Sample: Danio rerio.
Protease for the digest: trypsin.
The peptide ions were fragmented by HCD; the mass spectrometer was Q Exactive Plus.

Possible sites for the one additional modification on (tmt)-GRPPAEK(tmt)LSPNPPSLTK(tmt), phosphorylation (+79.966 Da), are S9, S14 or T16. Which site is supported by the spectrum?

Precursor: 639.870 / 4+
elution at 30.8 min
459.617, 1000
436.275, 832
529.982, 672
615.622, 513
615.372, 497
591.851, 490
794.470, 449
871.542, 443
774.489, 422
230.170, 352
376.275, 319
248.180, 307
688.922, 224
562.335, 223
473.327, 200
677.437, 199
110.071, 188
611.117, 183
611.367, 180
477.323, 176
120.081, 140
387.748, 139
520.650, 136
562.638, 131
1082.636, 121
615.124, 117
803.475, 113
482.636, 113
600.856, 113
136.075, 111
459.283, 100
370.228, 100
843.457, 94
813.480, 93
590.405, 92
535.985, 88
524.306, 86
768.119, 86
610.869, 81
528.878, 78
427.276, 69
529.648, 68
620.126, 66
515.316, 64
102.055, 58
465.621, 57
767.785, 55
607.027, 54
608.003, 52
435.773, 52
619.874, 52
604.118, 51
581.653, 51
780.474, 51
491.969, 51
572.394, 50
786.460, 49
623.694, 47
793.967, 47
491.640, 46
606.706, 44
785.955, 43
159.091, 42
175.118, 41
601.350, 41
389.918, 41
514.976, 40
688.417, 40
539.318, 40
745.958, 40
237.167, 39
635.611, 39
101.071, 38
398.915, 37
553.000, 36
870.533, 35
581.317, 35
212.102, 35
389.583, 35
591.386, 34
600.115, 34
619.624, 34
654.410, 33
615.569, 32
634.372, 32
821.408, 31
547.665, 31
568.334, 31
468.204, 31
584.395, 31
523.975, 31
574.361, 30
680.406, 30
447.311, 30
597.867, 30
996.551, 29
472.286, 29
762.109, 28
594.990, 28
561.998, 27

The modification is placed on S9, which gives (tmt)-GRPPAEK(tmt)LS(ph)PNPPSLTK(tmt). The signal assigned to y6++ at 436.275, y5 at 774.489 and y6 at 871.542 is compatible with S9 and not with S14. The site that agrees with y6++ at 436.275, y5 at 774.489 and y6 at 871.542 is S9 and not T16.

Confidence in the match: 99%
Fragment assignments:
- 102.055: Imm-E
- 230.170: intact tag
- 376.275: y1
- 387.748: y5++
- 398.915: b7+++
- 436.275: y6++
- 477.323: y2
- 562.638: b11+++
- 572.394: y3-H2O
- 590.405: y3
- 594.990: b12+++
- 597.867: b7++
- 615.372: prec-H3PO4++++
- 615.622: prec-H3PO4++++ isotope
- 635.611: prec-NH3++++
- 654.410: b8++
- 677.437: y4
- 688.922: b9-H3PO4++
- 774.489: y5
- 794.470: b11-H3PO4++
- 843.457: b11++
- 871.542: y6
- 1082.636: y8